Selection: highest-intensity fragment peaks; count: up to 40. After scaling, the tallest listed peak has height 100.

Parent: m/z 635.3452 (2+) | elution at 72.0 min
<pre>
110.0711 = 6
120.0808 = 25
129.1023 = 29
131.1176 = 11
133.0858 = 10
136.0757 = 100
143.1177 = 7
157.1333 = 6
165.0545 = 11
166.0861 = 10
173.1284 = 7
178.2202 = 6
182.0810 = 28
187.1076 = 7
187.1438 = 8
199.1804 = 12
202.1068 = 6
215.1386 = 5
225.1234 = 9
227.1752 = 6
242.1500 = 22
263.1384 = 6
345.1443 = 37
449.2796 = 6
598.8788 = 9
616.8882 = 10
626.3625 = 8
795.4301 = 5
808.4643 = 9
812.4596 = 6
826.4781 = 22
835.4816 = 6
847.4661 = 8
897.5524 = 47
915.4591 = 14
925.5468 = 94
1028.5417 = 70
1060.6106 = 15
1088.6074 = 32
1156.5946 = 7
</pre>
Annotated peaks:
- 136.0757: imm(Y)
- 182.0810: y1
- 187.1076: int(SV)
- 225.1234: b2-NH3
- 242.1500: b2
- 263.1384: int(VY)
- 345.1443: y2
- 626.3625: b5
- 808.4643: b7-H2O
- 826.4781: b7
- 897.5524: a8
- 915.4591: y7
- 925.5468: b8
- 1028.5417: y8
- 1060.6106: a9
- 1088.6074: b9
- 1156.5946: y9
Candidate: LQLDRISVYY (0.99)
Explained intensity: 71%
Cleavages seen: 7 of 9
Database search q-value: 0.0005
Neutral mass: 1268.676 Da
Order taken from the database: D4-R5, I6-S7

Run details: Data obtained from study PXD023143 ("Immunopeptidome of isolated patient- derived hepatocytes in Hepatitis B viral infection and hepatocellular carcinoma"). The origin of the sample is Homo sapiens. Recorded for this sample: extract: HLA-I bound peptides (immunoprecipitation). No protease step here; the peptides were measured undigested. Run on Orbitrap Fusion Lumos, fragmented with HCD.